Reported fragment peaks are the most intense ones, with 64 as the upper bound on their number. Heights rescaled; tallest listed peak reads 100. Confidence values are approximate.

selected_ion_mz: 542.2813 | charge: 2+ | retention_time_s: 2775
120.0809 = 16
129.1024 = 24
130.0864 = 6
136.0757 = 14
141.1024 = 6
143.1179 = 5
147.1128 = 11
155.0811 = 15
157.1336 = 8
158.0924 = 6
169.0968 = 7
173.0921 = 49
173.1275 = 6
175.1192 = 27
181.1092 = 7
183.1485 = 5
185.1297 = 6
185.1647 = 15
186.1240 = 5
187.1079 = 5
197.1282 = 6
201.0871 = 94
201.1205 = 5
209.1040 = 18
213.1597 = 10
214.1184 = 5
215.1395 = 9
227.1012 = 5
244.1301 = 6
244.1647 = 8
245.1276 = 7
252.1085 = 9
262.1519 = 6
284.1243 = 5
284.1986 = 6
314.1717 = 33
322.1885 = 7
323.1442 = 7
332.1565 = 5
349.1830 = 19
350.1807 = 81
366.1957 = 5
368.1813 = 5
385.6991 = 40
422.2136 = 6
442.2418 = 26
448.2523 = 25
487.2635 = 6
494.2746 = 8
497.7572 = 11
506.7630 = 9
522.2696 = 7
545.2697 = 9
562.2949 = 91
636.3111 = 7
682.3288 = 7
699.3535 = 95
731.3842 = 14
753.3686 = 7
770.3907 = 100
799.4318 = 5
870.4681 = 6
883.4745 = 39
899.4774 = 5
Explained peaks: 175.12 is y_1 +R | 262.15 is y_2 +S | 349.18 is y_3 +S | 448.25 is y_4 +V | 562.29 is y_5 +N | 699.35 is y_6 +H | 350.18 is y_6^2+ | 770.39 is y_7 +A | 385.70 is y_7^2+ | 883.47 is y_8 +I | 442.24 is y_8^2+ | 506.76 is y_9^2+ +E | 201.09 is b_2 +AE | 314.17 is b_3 +I | 522.27 is b_5 +AH | 636.31 is b_6 +N | 158.09 is y_1-NH3 | 245.13 is y_2-NH3 | 332.16 is y_3-NH3 | 545.27 is y_5-NH3 | 682.33 is y_6-NH3 | 753.37 is y_7-NH3 | 497.76 is y_9-H2O^2+ | 173.09 is a_2 | 494.27 is a_5 | 157.13 is int(IA-CO) | 169.10 is int(VS-H2O) | 181.11 is int(AH-CO) | 185.13 is int(IA) | 186.12 is int(NV-CO) | 187.11 is int(VS) | 209.10 is int(AH) | 214.12 is int(NV) | 252.11 is int(HN) | 322.19 is int(IAH) | 323.14 is int(AHN) | 422.21 is int(AHNV)
Candidate sequences:
  AEIAHNVSSR (confidence 99%)
PTMs: none; Formula: C44H74N16O16; Precursor mass error: +1.1 ppm; Explained intensity: 80%; Backbone bonds with an ion: 9 of 9; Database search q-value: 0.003; Neutral mass: 1082.548 Da

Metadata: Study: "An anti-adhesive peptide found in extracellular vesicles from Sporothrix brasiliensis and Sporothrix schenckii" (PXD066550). Species: Sporothrix sp. Proteolytic enzyme: trypsin. Fragmentation by HCD; spectra measured on Orbitrap Exploris 480.